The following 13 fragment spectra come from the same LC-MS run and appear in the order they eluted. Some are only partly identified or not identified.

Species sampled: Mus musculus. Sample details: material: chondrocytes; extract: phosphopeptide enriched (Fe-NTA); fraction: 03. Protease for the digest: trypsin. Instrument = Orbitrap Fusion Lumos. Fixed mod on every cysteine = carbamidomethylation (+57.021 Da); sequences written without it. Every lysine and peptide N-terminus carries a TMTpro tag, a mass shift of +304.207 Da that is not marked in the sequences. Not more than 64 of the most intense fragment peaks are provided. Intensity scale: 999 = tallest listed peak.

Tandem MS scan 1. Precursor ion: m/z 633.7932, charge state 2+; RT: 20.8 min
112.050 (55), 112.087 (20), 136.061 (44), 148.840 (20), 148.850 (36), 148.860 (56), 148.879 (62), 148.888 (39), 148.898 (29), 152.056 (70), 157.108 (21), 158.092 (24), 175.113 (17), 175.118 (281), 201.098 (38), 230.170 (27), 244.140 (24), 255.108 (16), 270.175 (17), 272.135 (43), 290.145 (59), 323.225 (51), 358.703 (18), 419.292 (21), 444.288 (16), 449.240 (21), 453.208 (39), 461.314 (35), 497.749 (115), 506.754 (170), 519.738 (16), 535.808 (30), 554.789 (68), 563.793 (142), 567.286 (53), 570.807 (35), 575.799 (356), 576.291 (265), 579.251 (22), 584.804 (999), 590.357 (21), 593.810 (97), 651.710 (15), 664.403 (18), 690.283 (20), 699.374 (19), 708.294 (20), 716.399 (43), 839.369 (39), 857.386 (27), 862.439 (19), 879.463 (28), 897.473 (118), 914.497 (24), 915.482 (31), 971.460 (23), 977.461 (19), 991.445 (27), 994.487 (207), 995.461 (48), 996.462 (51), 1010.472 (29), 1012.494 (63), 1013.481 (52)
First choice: REGS(+79.97)YDR
Confidence in the match: high
Calculated monoisotopic mass: 1265.5726 Da; Share of listed intensity explained: 44%; Backbone bonds with an ion: 5 of 6; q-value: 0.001; Observed mass: 1265.572 Da
Fragment assignments: [(112.087, "immonium R-NH3"), (157.108, "y1-H2O"), (158.092, "y1-NH3"), (175.118, "y1"), (272.135, "y2-H2O"), (290.145, "y2"), (358.703, "b4-H3PO4^2"), (453.208, "y3"), (461.314, "b1"), (497.749, "b6-H3PO4^2"), (579.251, "y5-H3PO4"), (584.804, "precursor-H3PO4^2"), (590.357, "b2"), (708.294, "y6-H3PO4"), (716.399, "b4-H3PO4"), (879.463, "b5-H3PO4"), (994.487, "b6-H3PO4")]

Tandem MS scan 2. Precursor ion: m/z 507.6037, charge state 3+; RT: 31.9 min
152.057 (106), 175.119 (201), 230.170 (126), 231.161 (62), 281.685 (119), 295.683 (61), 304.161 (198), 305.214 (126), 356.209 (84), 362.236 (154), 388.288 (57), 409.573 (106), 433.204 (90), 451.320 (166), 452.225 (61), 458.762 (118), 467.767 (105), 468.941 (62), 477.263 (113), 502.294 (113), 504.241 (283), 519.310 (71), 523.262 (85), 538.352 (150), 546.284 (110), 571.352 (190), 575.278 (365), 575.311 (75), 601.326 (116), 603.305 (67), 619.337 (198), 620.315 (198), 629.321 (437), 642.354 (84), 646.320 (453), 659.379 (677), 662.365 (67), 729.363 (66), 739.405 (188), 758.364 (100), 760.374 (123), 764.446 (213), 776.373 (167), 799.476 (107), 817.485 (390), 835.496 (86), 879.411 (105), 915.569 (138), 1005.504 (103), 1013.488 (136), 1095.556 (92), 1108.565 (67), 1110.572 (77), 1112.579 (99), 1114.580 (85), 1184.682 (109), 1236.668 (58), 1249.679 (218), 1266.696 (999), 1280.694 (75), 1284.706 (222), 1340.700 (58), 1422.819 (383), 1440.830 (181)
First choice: RES(+79.97)PESK
Confidence in the match: fairly high
Calculated monoisotopic mass: 1519.7893 Da; Share of listed intensity explained: 14%; Backbone bonds with an ion: 5 of 6; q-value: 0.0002; Observed mass: 1519.789 Da
Fragment assignments: [(231.161, "b1^2"), (295.683, "b2^2"), (305.214, "whole tag"), (451.320, "y1"), (538.352, "y2"), (659.379, "b3-H3PO4"), (729.363, "a3"), (764.446, "y4")]

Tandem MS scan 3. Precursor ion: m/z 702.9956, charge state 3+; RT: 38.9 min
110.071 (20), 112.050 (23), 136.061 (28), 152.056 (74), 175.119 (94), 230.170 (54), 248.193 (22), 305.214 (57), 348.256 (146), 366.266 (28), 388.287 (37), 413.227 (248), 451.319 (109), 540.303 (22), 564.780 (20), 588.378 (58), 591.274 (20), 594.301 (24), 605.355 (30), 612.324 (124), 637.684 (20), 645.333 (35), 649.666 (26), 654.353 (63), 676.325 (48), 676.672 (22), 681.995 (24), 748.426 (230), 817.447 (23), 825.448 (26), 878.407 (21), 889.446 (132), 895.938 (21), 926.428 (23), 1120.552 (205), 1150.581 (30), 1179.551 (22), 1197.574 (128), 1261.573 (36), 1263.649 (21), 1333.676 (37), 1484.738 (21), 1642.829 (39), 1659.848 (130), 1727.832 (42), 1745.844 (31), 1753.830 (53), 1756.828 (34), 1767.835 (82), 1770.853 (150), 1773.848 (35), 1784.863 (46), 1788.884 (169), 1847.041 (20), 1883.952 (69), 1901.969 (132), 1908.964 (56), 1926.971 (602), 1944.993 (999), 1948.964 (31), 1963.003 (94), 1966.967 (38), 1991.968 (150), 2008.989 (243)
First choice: ARTDS(+79.97)TSDGRPAWM(+15.99)R
Confidence in the match: low
Also possible: ARTDSTS(+79.97)DGRPAWM(+15.99)R, very low; ARTDST(+79.97)SDGRPAWM(+15.99)R, very low
The site of the modification is ambiguous.
Observed mass: 2105.965 Da
Fragment assignments (first sequence): [(175.119, "y1"), (305.214, "whole tag"), (348.256, "a1"), (612.324, "y5-CH4SO"), (676.325, "y5"), (748.426, "b4"), (817.447, "b5-H3PO4"), (825.448, "y7-CH4SO"), (889.446, "y7"), (1120.552, "b8-H3PO4"), (1261.573, "y11-H3PO4"), (1333.676, "b10-H3PO4"), (1767.835, "b13-H2O")]

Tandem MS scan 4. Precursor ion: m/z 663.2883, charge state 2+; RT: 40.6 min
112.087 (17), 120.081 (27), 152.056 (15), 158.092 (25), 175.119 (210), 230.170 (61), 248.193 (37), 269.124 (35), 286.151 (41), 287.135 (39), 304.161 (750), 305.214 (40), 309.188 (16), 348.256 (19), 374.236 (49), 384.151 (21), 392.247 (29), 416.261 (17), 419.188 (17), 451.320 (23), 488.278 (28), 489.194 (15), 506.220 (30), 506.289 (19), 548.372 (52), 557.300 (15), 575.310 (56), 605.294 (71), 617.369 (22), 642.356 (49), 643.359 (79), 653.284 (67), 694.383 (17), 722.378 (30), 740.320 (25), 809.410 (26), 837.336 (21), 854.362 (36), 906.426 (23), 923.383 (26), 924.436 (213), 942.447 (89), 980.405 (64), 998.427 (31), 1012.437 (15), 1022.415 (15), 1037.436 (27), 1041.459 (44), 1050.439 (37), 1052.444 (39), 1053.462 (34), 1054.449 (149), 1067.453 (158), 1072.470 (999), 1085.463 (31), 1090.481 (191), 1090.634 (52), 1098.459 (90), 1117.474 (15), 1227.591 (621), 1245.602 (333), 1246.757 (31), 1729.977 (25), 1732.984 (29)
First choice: S(+79.97)NSFSDER
Confidence in the match: fairly high
Calculated monoisotopic mass: 1324.5621 Da; Share of listed intensity explained: 31%; Backbone bonds with an ion: 7 of 7; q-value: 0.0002; Observed mass: 1324.562 Da
Fragment assignments: [(112.087, "immonium R-NH3"), (120.081, "immonium F"), (158.092, "y1-NH3"), (175.119, "y1"), (286.151, "y2-H2O"), (287.135, "y2-NH3"), (304.161, "y2"), (305.214, "whole tag"), (419.188, "y3"), (488.278, "b2-H3PO4"), (489.194, "y4-NH3"), (506.220, "y4"), (575.310, "b3-H3PO4"), (653.284, "y5"), (722.378, "b4-H3PO4"), (740.320, "y6"), (809.410, "b5-H3PO4"), (837.336, "y7-NH3"), (854.362, "y7"), (924.436, "b6-H3PO4"), (1022.415, "b6")]

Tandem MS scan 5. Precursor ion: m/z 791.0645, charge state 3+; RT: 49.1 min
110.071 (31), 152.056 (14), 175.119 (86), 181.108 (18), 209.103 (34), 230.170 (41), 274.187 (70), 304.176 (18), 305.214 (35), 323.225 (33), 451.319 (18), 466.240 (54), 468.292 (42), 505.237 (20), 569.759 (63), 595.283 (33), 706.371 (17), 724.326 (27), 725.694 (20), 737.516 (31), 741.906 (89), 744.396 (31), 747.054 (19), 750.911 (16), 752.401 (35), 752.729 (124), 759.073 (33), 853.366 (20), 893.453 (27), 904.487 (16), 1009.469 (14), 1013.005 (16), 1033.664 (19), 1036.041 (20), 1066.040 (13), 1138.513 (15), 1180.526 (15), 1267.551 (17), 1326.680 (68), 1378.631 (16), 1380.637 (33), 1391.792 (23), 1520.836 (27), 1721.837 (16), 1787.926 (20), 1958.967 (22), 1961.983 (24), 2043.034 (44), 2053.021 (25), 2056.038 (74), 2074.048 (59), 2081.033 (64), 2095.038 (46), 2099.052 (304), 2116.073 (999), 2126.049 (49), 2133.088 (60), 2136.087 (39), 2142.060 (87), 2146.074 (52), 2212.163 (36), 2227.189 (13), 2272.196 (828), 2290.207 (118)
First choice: S(+79.97)KSIEEREEEYQR
Confidence in the match: low
Also possible: SKS(+79.97)IEEREEEYQR, low
The site of the modification is ambiguous.
Observed mass: 2370.172 Da
Fragment assignments (first sequence): [(175.119, "y1"), (305.214, "whole tag"), (466.240, "y3"), (505.237, "y7^2"), (569.759, "y8^2"), (595.283, "y4"), (724.326, "y5"), (750.911, "b7-H2O^2"), (853.366, "y6"), (904.487, "b10-H3PO4^2"), (1009.469, "y7"), (1138.513, "y8"), (1267.551, "y9"), (1380.637, "y10")]

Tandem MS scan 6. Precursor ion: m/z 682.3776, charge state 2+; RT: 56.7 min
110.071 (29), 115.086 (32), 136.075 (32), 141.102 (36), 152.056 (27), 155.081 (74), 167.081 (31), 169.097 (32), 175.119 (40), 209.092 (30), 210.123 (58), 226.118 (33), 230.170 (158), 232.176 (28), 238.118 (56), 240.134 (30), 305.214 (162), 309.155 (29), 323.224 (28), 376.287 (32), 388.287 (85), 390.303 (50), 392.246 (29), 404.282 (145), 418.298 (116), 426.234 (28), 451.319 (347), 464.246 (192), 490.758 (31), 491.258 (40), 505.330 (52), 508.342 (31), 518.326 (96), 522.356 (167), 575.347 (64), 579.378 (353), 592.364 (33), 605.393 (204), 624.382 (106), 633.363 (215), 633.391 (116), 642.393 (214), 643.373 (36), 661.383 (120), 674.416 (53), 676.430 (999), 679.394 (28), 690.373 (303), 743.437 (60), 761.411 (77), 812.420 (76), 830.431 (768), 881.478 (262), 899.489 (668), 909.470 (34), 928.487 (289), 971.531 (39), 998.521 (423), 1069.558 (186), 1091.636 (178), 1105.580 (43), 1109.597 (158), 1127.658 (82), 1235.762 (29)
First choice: LSSS(+79.97)PGK
Confidence in the match: fairly high
Calculated monoisotopic mass: 1362.7405 Da; Share of listed intensity explained: 15%; Backbone bonds with an ion: 6 of 6; Observed mass: 1362.741 Da
Fragment assignments: [(305.214, "whole tag"), (390.303, "a1"), (418.298, "b1"), (451.319, "y1"), (505.330, "b2"), (508.342, "y2"), (592.364, "b3"), (605.393, "y3"), (633.391, "precursor-H3PO4^2"), (661.383, "b4-H3PO4"), (674.416, "y4-H3PO4")]

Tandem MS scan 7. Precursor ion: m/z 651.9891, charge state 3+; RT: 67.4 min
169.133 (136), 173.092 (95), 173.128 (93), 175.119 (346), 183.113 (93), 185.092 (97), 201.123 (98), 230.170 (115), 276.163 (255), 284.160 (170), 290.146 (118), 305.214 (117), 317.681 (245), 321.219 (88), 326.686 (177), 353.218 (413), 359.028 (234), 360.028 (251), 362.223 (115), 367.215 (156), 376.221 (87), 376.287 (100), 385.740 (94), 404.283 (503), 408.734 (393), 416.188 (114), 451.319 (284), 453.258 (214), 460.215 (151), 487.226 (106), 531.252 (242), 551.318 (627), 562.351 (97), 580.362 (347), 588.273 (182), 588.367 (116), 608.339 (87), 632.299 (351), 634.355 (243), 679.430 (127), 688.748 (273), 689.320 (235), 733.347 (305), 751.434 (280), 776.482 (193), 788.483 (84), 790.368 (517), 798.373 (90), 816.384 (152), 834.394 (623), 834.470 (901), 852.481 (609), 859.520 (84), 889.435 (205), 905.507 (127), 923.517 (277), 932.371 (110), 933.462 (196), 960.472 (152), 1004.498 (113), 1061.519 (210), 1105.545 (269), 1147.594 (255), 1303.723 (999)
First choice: VM(+15.99)TVTAVTTTATS(+79.97)DR
Confidence in the match: medium
Also possible: VM(+15.99)TVTAVTTTAT(+79.97)SDR, very low
The site of the modification is ambiguous.
Observed mass: 1952.945 Da
Fragment assignments (first sequence): [(173.092, "TA internal"), (173.128, "TV-CO internal"), (175.119, "y1"), (183.113, "TV-H2O internal"), (201.123, "TV internal"), (290.146, "y2"), (305.214, "whole tag"), (376.287, "a1"), (404.283, "b1"), (460.215, "y4-H3PO4"), (531.252, "y5-H3PO4"), (551.318, "b2"), (588.367, "b3-CH4SO"), (632.299, "y6-H3PO4"), (634.355, "b3-H2O"), (733.347, "y7-H3PO4"), (751.434, "b4"), (788.483, "b5-CH4SO"), (834.394, "y8-H3PO4"), (834.470, "b5-H2O"), (852.481, "b5"), (859.520, "b6-CH4SO"), (905.507, "b6-H2O"), (923.517, "b6"), (932.371, "y8"), (933.462, "y9-H3PO4"), (1004.498, "y10-H3PO4"), (1105.545, "y11-H3PO4")]

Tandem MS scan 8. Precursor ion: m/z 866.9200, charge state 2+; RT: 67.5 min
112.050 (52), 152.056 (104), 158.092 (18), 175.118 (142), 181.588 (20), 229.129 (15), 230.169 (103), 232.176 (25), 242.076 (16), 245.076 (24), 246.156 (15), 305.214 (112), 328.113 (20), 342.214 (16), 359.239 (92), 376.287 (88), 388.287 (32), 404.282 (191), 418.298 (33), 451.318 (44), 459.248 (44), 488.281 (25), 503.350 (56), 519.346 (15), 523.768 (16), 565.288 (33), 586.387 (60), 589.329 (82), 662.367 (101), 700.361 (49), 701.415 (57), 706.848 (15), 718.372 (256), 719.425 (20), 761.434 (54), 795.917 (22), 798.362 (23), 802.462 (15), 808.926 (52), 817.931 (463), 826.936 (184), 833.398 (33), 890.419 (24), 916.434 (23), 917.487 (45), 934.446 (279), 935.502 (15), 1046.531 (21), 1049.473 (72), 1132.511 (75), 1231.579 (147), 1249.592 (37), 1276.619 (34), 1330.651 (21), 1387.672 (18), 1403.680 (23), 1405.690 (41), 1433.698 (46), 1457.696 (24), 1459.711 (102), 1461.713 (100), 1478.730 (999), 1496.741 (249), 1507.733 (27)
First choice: VVT(+79.97)DTDETELAR
Confidence in the match: high
Calculated monoisotopic mass: 1731.8253 Da; Share of listed intensity explained: 48%; Backbone bonds with an ion: 11 of 11; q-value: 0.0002; Observed mass: 1731.825 Da
Fragment assignments: [(158.092, "y1-NH3"), (175.118, "y1"), (229.129, "y2-NH3"), (245.076, "DE internal"), (246.156, "y2"), (305.214, "whole tag"), (342.214, "y3-NH3"), (359.239, "y3"), (376.287, "a1"), (404.282, "b1"), (488.281, "y4"), (503.350, "b2"), (586.387, "b3-H3PO4"), (589.329, "y5"), (700.361, "y6-H2O"), (701.415, "b4-H3PO4"), (718.372, "y6"), (802.462, "b5-H3PO4"), (817.931, "precursor-H3PO4^2"), (833.398, "y7"), (916.434, "y8-H2O"), (917.487, "b6-H3PO4"), (934.446, "y8"), (1046.531, "b7-H3PO4"), (1049.473, "y9"), (1132.511, "y10-H3PO4"), (1231.579, "y11-H3PO4"), (1276.619, "b9-H3PO4")]

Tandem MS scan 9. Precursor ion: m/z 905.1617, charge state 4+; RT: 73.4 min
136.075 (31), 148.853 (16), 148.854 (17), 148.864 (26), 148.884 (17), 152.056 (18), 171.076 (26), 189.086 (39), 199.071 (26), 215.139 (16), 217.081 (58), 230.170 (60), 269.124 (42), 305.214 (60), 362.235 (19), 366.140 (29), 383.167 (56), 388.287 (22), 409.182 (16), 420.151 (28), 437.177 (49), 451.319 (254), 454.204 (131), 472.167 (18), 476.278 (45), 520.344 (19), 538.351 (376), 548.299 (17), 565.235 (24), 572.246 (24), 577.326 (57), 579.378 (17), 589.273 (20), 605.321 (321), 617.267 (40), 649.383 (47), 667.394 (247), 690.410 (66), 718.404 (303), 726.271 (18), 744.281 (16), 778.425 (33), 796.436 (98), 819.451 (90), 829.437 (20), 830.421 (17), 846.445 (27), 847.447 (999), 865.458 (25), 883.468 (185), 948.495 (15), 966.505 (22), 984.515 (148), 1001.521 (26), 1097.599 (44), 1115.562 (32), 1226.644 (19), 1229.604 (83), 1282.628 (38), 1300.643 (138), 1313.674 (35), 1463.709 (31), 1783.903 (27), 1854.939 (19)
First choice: GNEIEPGNNAYGS(+79.97)QSDTDASELTSEESK
Confidence in the match: low
Also possible: GNEIEPGNNAYGSQS(+79.97)DTDASELTSEESK, very low; GNEIEPGNNAYGSQSDT(+79.97)DASELTSEESK, very low
The site of the modification is ambiguous.
Observed mass: 3616.618 Da
Fragment assignments (first sequence): [(136.075, "immonium Y"), (171.076, "TS-H2O internal"), (189.086, "TS internal"), (199.071, "DT-H2O internal"), (215.139, "LT internal"), (217.081, "DT internal"), (269.124, "PGN internal"), (305.214, "whole tag"), (362.235, "b1"), (383.167, "PGNN internal"), (451.319, "y1"), (454.204, "PGNNA internal"), (476.278, "b2"), (520.344, "y2-H2O"), (538.351, "y2"), (577.326, "a3"), (605.321, "b3"), (617.267, "PGNNAY internal"), (649.383, "y3-H2O"), (667.394, "y3"), (690.410, "a4"), (718.404, "b4"), (778.425, "y4-H2O"), (796.436, "y4"), (819.451, "a5"), (829.437, "b5-H2O"), (830.421, "b5-NH3"), (847.447, "b5"), (865.458, "y5-H2O"), (883.468, "y5"), (966.505, "y6-H2O"), (984.515, "y6"), (1001.521, "b7"), (1097.599, "y7"), (1115.562, "b8"), (1226.644, "y8"), (1229.604, "b9"), (1282.628, "b10-H2O"), (1300.643, "b10"), (1313.674, "y9"), (1463.709, "b11")]

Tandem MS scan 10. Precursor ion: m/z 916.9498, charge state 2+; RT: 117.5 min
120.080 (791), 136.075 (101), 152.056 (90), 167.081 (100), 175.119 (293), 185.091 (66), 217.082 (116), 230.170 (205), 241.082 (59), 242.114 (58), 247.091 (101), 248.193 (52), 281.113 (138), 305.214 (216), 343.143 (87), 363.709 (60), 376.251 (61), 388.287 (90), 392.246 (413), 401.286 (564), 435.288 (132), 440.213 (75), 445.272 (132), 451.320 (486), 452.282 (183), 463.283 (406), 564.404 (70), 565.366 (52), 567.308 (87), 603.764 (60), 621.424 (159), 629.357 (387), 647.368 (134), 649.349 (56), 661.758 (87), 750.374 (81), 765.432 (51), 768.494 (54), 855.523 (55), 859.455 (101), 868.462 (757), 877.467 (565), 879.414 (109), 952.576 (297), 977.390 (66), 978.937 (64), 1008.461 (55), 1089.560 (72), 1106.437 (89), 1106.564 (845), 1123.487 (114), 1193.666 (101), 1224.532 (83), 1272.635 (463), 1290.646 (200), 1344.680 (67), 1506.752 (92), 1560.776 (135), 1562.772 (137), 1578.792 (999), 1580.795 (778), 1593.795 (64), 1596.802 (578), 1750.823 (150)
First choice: SAPS(+79.97)PMNFTDLLR
Confidence in the match: fairly high
Calculated monoisotopic mass: 1831.8864 Da; Share of listed intensity explained: 35%; Backbone bonds with an ion: 5 of 12; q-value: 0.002; Observed mass: 1831.885 Da
Fragment assignments: [(120.080, "immonium F"), (175.119, "y1"), (305.214, "whole tag"), (343.143, "PMN internal"), (392.246, "b1"), (401.286, "y3"), (435.288, "a2"), (445.272, "b2-H2O"), (463.283, "b2"), (629.357, "b4-H3PO4"), (1106.564, "y9"), (1272.635, "y11-H3PO4")]

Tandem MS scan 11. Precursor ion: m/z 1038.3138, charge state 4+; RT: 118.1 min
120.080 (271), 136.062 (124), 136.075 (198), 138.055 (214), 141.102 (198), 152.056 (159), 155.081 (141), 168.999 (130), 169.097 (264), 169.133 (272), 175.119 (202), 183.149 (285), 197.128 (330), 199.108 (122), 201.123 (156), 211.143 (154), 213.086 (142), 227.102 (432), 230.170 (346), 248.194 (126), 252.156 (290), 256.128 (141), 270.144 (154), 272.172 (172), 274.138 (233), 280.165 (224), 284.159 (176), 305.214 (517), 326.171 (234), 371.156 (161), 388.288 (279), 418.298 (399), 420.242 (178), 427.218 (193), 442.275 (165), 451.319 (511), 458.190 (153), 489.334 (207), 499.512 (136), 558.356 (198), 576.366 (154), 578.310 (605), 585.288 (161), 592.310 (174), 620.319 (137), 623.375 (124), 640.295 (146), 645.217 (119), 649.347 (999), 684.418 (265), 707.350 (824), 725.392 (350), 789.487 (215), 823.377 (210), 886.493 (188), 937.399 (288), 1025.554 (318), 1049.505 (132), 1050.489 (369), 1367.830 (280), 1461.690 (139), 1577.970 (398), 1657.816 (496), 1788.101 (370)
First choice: DSAAPS(+79.97)PIPASDSLSADPVVTPLPLPLKPGEPGLR
Confidence in the match: fairly high
Calculated monoisotopic mass: 4149.2260 Da; Share of listed intensity explained: 32%; Backbone bonds with an ion: 9 of 34; Observed mass: 4149.226 Da
Fragment assignments: [(175.119, "y1"), (256.128, "PAS internal"), (305.214, "whole tag"), (371.156, "PASD internal"), (420.242, "b1"), (442.275, "y4"), (458.190, "PASDS internal"), (578.310, "b3"), (649.347, "b4"), (684.418, "y10^2"), (725.392, "y7"), (789.487, "y12^2"), (1025.554, "b8-H3PO4"), (1367.830, "y10"), (1577.970, "y12"), (1788.101, "y14")]

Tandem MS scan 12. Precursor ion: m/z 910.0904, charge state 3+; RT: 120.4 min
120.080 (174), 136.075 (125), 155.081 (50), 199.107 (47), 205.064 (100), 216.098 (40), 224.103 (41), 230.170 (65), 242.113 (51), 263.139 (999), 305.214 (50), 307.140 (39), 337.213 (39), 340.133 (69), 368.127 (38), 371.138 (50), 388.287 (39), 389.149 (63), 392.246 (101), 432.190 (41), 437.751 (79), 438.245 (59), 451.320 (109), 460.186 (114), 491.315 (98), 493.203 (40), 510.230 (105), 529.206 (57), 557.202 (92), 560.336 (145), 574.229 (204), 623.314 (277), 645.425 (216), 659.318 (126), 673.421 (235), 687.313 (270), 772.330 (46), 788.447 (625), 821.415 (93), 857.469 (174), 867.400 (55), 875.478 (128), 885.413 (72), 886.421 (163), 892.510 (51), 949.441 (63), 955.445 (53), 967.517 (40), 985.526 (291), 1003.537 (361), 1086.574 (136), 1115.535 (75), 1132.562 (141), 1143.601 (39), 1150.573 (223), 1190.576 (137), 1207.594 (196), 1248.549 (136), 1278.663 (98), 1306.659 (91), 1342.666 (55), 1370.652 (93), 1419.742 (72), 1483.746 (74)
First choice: SVS(+79.97)LDSQM(+15.99)GYLPTPGSM(+15.99)ANLPF
Confidence in the match: high
Calculated monoisotopic mass: 2727.2498 Da; Share of listed intensity explained: 58%; Backbone bonds with an ion: 6 of 21; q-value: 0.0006; Observed mass: 2727.249 Da
Fragment assignments: [(120.080, "immonium F"), (136.075, "immonium Y"), (155.081, "PG internal"), (199.107, "PT internal"), (205.064, "M(+15.99)G internal"), (216.098, "SQ internal"), (224.103, "PGS-H2O internal"), (242.113, "PGS internal"), (263.139, "y2"), (305.214, "whole tag"), (368.127, "M(+15.99)GY internal"), (389.149, "PGSM(+15.99) internal"), (392.246, "b1"), (460.186, "PGSM(+15.99)A internal"), (491.315, "b2"), (560.336, "b3-H3PO4"), (574.229, "PGSM(+15.99)AN internal"), (673.421, "b4-H3PO4"), (788.447, "b5-H3PO4"), (875.478, "b6-H3PO4"), (886.421, "b5"), (949.441, "y9"), (955.445, "b6-H2O"), (1003.537, "b7-H3PO4"), (1150.573, "b8-H3PO4"), (1207.594, "b9-H3PO4"), (1248.549, "b8"), (1370.652, "b10-H3PO4"), (1483.746, "b11-H3PO4")]

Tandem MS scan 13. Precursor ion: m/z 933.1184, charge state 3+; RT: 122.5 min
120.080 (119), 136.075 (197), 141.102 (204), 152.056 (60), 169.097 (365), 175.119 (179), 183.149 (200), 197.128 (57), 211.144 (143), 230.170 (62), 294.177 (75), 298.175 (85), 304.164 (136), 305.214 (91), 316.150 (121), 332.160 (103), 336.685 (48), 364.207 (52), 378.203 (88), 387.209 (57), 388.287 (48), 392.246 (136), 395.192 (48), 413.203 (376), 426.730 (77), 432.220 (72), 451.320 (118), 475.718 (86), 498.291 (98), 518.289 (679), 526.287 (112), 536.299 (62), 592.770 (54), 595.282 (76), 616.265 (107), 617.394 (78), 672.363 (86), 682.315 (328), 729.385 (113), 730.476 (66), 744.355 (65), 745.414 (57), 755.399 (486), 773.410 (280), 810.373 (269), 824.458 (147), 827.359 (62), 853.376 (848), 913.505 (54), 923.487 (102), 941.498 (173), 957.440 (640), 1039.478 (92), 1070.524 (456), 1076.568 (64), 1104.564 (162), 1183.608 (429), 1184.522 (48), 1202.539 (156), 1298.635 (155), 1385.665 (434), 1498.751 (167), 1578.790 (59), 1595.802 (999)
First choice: SGS(+79.97)PGTPAYPLSDLLFQSYQER
Confidence in the match: high
Calculated monoisotopic mass: 2796.3332 Da; Share of listed intensity explained: 80%; Backbone bonds with an ion: 16 of 21; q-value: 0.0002; Observed mass: 2796.333 Da
Fragment assignments: [(120.080, "immonium F"), (136.075, "immonium Y"), (141.102, "PA-CO internal"), (169.097, "PA internal"), (175.119, "y1"), (183.149, "PL-CO internal"), (211.144, "PL internal"), (298.175, "PLS internal"), (304.164, "y2"), (305.214, "whole tag"), (316.150, "LSD internal"), (332.160, "PAY internal"), (392.246, "b1"), (413.203, "PLSD internal"), (432.220, "y3"), (518.289, "b3-H3PO4"), (526.287, "PLSDL internal"), (595.282, "y4"), (616.265, "b3"), (672.363, "b5-H3PO4"), (682.315, "y5"), (773.410, "b6-H3PO4"), (810.373, "y6"), (853.376, "b6-H2O"), (941.498, "b8-H3PO4"), (957.440, "y7"), (1039.478, "b8"), (1070.524, "y8"), (1104.564, "b9-H3PO4"), (1183.608, "y9"), (1184.522, "b9-H2O"), (1202.539, "b9"), (1298.635, "y10"), (1385.665, "y11"), (1498.751, "y12"), (1578.790, "y13-NH3"), (1595.802, "y13")]